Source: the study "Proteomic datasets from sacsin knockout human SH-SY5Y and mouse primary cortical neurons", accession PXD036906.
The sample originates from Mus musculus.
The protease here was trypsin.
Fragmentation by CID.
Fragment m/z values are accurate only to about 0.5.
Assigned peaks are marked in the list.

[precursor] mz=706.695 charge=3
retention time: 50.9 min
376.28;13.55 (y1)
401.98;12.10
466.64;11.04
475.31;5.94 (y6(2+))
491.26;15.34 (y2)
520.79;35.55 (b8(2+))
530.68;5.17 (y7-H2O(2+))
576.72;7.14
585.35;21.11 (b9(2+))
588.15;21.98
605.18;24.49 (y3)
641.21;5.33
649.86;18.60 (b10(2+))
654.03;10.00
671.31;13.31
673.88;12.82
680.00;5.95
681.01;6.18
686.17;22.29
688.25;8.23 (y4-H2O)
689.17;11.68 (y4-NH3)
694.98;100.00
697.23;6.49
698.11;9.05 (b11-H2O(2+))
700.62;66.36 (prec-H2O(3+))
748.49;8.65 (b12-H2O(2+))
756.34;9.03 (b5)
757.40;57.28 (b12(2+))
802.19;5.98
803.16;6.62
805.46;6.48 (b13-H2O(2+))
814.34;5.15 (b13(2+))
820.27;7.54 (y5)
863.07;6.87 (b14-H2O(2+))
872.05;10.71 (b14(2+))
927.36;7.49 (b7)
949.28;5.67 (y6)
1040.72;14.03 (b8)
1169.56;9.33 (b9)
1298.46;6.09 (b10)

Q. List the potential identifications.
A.
1. [+229.1629]-TQEPAGNLEENTNDK[+229.1629] - 99%

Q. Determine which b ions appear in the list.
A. b5, b7, b8, b9, b10, b12, b13 and b14.

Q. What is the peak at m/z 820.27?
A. It is y5 at m/z 820.27: the last 5 residues (NTNDK), charge 1+.

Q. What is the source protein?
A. Cyclin-dependent kinase 12 (Cdk12, Q14AX6), residues 1216 to 1230.

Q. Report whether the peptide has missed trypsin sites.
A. None present.